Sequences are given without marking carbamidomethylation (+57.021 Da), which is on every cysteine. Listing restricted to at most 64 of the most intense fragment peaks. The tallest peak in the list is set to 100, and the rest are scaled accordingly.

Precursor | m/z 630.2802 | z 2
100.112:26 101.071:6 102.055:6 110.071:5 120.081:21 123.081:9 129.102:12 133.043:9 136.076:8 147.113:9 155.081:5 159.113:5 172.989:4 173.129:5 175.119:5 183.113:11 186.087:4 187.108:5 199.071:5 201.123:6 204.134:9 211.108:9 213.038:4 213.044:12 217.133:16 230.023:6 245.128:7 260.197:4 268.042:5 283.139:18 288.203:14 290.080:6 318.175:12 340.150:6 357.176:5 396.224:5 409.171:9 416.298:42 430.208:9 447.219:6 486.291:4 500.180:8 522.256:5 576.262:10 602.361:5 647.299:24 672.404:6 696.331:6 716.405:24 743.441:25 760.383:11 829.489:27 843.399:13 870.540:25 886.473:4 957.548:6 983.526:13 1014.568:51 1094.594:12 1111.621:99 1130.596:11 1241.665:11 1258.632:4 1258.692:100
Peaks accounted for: {"y1 +K": 147.113, "y2 +G": 204.134, "y3 +N": 318.175, "y4 +E": 447.219, "y5 +E": 576.262, "y6 +A": 647.299, "y7 +L": 760.383, "b2 +(-17.03)-QV": 211.108, "b3 +E": 340.150, "b4 +C": 500.180, "y1-H2O": 129.102, "y2-NH3": 187.108, "a2": 183.113, "Q immonium": 101.071, "E immonium": 102.055, "C(cam) immonium": 133.043}
Interpretation: (-17.03)-QVECLAEENGK
Probability: 90%
Chemical formula: C51H82N14O21S
Mass error: -3.3 ppm
Intensity explained: 17%
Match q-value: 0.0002
Protein match: Kinesin-like protein KIF15 (KIF15, Q9NS87)
Residues: 1332-1342
Neutral mass: 1258.546 Da
Order not fixed by the main ion series: Q1-V2

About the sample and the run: The sample analysed here came from Homo sapiens. Recorded for this sample: strain: U2OS; material: cell lysate pull-down (bound fraction); extract: nanotrap immunoprecipitation. The digesting enzyme was trypsin. Run on Q Exactive HF. These are deconvoluted peaks, so an ion of higher charge, the precursor included, can appear at its 1+ m/z.